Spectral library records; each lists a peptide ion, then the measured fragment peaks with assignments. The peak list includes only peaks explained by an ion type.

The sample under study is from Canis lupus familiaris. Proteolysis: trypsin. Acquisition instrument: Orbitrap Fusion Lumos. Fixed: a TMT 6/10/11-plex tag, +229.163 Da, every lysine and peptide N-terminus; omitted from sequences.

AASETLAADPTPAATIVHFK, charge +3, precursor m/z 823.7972
110.071,12% = Imm-H
169.097,18% = int(PA)
171.113,12% = int(PT-28)
199.107,11% = int(PT)
217.081,16% = int(SE)
230.170,56% = cleaved tag
240.135,14% = int(PAA)
330.705,19% = y3^2
341.182,19% = int(TPAA)
376.276,74% = y1
523.344,75% = y2
588.321,29% = b4
660.403,98% = y3
671.354,25% = b5-18
689.366,51% = b5
759.472,49% = y4
802.452,45% = b6
873.483,29% = b7
944.527,34% = b8
1059.555,100% = b9
1212.734,40% = y9
1257.645,17% = b11
Certainty: 0.99

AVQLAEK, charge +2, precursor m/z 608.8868
230.170,100% = cleaved tag
273.212,23% = a1
301.207,39% = b1
372.282,7% = a2
376.276,31% = y1
400.275,22% = b2
505.317,10% = y2
528.335,28% = b3
576.355,19% = y3
613.423,9% = a4
641.419,16% = b4
689.440,16% = y4
712.456,21% = b5
817.498,10% = y5
841.497,7% = b6
916.569,15% = y6
Certainty: 0.99

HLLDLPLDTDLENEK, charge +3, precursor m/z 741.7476
183.149,10% = int(LP-28)
211.144,6% = int(LP)
230.170,27% = cleaved tag
314.100,2% = int(DTD-18)
326.171,21% = int(DLP)
332.109,3% = int(DTD)
339.235,3% = a1
367.229,16% = b1
376.276,27% = y1
402.251,2% = b5-18^2
427.220,3% = int(PLDT)
452.317,3% = a2
480.313,14% = b2
487.309,4% = y2-18
505.319,14% = y2
542.247,12% = int(PLDTD)
593.398,9% = b3
601.355,2% = y3-18
602.337,5% = y3-17
619.362,32% = y3
708.425,100% = b4
730.396,7% = y4-18
748.405,21% = y4
793.512,7% = a5
821.509,53% = b5
861.490,7% = y5
918.561,11% = b6
976.515,5% = y6
1031.644,3% = b7
1060.537,2% = y7-17
1146.663,3% = b8
1175.566,3% = y8-17
1192.593,5% = y8
1362.739,2% = b10
Certainty: 0.99